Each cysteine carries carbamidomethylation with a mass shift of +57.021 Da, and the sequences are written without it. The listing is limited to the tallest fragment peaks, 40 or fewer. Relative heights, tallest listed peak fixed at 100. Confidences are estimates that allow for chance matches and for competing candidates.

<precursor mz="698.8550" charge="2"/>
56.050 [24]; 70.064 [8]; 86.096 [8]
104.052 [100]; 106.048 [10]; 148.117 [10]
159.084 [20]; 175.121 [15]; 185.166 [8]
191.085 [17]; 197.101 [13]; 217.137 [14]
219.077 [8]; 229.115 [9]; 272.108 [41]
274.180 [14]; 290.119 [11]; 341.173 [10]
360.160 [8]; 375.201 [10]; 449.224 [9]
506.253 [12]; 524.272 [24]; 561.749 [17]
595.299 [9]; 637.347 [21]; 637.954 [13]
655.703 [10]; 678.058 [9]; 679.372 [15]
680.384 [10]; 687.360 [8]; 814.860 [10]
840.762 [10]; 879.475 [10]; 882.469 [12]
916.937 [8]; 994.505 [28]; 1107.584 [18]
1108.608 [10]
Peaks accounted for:
- y4, 524.272
- y5, 637.347
- y7, 879.475
- y8, 994.505
- y9, 1107.584
- b3, 290.119
- y4-H2O, 506.253
- b3-H2O, 272.108
- int. SM-CO, 191.085
- int. SM, 219.077
- int. LD, 229.115
- immonium L/I, 86.096
- immonium M, 104.052
What it could be:
1. ASMLDEIIDYVK (confidence 90%)
Molecular formula: C62H101N13O21S | Monoisotopic mass: 1395.6956 Da | Error: -0.1 ppm | Intensity explained: 50% | Bond coverage: 5 of 11 | Protein match: BHLH domain-containing protein (L484_002940, W9QTC8) | Position in protein: 310-321 | Neutral mass: 1395.695 Da | Residues the ladder does not order: A1-M3, E6-I7, D9-K12

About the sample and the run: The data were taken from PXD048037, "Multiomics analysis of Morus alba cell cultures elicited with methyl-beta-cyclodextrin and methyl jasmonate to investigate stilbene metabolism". organism=Morus alba. Digest: trypsin. How were the spectra acquired? On 6550 iFunnel Q-TOF LC/MS, using CID.